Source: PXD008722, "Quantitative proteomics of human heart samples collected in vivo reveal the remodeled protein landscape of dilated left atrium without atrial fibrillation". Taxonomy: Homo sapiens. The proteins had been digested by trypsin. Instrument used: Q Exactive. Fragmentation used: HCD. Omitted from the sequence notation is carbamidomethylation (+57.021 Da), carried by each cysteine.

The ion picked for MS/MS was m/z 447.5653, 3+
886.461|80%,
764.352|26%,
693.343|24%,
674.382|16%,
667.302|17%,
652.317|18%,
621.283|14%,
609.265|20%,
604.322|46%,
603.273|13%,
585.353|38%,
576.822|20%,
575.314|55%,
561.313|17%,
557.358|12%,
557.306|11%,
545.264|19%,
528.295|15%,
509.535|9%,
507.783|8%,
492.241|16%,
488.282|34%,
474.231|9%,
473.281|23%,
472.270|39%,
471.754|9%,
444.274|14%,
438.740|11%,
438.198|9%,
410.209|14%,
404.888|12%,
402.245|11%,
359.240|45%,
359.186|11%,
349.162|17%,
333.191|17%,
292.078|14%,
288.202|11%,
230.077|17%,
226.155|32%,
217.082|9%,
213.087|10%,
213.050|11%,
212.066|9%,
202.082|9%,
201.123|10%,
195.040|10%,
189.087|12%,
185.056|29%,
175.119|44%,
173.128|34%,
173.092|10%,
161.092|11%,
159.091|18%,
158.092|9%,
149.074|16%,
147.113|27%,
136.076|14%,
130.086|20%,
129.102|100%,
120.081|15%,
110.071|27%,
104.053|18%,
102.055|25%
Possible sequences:
1) DNPKPN[+0.9840]VSEALR | near certain, 98%
Elemental formula: C56H93N17O21; Theoretical neutral mass: 1339.6732 Da; Precursor mass error: +0.7 ppm; Cleavages seen: 9 of 11; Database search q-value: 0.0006; Organism: Homo sapiens
Peak identities: [(102.055, "Imm-E"), (158.092, "y1-NH3+"), (175.119, "y1+"), (202.082, "a2+"), (212.066, "b2-H2O+"), (213.050, "b2-NH3+"), (230.077, "b2+"), (288.202, "y2+"), (359.240, "y3+"), (438.198, "b4-NH3+"), (488.282, "y4+"), (507.783, "y9++"), (557.306, "y5-H2O+"), (575.314, "y5+"), (604.322, "y11-H2O++"), (667.302, "b6+"), (674.382, "y6+"), (886.461, "y8+")]